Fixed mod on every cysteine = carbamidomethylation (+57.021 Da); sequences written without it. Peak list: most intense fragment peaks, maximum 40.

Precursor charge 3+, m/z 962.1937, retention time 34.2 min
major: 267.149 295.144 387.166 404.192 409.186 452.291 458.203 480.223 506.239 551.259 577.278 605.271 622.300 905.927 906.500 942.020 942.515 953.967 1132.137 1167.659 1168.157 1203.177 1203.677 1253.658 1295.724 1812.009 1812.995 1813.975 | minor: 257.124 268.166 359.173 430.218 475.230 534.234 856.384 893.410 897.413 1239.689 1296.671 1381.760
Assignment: FFNAAAPGLIAPGYLKGDEPVIIAGASPK (very likely)
Molecular formula: C136H210N32O37
Precursor mass error: +2.0 ppm
Intensity explained: 73%
Backbone bonds with an ion: 9 of 28
From protein: DUF2169 domain-containing protein (BHS09_35790, A0AAE6G6K7)
Protein positions: 241-269
Stretches of unproven order: P7-I10, P12-L15, G17-K29
Assignments: int(NAA) 257.124, a2 267.149, int(PGL) 268.166, b2 295.144, int(FNAA) 404.192, b3 409.186, b4 480.223, b5-NH3 534.234, b5 551.259, b6-NH3 605.271, b6 622.300, y18++ 906.500, y19++ 942.020, y19++ iso1 942.515, y23++ 1132.137, y24++ 1167.659, y24++ iso1 1168.157, y25++ 1203.177, y25++ iso1 1203.677, y13 1253.658, y27++ 1295.724, y14 1381.760, y18 1812.009

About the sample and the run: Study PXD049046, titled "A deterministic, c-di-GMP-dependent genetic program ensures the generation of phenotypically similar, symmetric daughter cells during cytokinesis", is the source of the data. The material is from Myxococcus xanthus. Sample conditions: material: cells; treatment: biotin 100 µM and cephalexin 35 µg/ml; time: 4 h; medium: 1% CTT liquid medium; extract: streptavidin enrichment of biotinylated proteins, on-bead tryptic digest. The enzyme used for digestion was trypsin. Note that the data were acquired on Orbitrap Exploris 480 with HCD fragmentation.